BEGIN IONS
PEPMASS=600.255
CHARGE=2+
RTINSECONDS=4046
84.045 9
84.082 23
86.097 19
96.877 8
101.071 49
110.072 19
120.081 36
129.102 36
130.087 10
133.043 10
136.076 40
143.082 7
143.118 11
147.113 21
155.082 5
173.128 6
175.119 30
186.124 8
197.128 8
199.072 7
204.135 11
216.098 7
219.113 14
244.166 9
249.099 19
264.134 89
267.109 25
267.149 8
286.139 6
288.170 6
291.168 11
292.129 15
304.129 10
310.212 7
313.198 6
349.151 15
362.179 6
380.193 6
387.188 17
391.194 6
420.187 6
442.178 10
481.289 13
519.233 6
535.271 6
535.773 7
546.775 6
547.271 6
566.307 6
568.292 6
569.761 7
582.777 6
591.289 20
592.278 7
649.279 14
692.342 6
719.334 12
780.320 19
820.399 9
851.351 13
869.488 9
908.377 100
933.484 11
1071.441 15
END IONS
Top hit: [+57.0215]-AYGAMEESER, likely, 80%
Precursor neutral mass: 1198.495 Da
Marked peaks: y8 (908.377), a2 (264.134), a1 (101.071), imm Y (136.076), y1 (175.119), y6 (780.320), b3 (349.151), b2 (292.129), y9 (1071.441), y5 (649.279), y7 (851.351), imm E-18 (84.045), b4 (420.187), y3 (391.194)

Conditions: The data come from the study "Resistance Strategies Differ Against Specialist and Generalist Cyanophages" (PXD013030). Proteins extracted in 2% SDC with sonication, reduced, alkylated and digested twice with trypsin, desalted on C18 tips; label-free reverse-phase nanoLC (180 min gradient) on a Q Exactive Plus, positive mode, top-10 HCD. Sample conditions: organism: Synechococcus; treatment: cyanophage infection. enzyme=trypsin. The experiment used HCD for fragmentation.